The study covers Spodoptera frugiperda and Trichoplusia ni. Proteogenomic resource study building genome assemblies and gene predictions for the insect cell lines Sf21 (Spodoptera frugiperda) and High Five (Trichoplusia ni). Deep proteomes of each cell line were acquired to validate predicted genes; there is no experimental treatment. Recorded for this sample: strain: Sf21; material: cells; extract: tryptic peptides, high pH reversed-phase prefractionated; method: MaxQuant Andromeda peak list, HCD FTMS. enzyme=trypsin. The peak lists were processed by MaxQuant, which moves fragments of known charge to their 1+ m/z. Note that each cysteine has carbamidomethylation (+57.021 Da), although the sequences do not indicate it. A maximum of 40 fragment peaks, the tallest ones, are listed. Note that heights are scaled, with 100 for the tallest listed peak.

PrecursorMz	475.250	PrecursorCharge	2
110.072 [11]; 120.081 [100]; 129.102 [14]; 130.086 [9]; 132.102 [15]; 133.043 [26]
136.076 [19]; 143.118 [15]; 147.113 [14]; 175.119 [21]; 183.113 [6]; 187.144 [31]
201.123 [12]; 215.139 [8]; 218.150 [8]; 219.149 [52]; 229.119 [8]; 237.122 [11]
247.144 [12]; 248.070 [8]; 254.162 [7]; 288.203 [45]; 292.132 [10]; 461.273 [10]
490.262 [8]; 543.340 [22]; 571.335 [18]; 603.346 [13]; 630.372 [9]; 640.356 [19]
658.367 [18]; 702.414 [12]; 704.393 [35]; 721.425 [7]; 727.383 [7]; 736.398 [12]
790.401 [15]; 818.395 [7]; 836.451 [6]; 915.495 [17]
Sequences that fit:
* RPFGISCL 0.65
* RPFGLSCL 0.30
Mass alone cannot separate the I and L versions.
Labelled peaks for the leading candidate: 132.102 (y1), 292.132 (y2), 254.162 (b2), 571.335 (b5), 658.367 (b6), 818.395 (b7), 640.356 (b6-H2O), 543.340 (a5), 630.372 (a6), 790.401 (a7), 120.081 (F immonium), 133.043 (C(cam) immonium)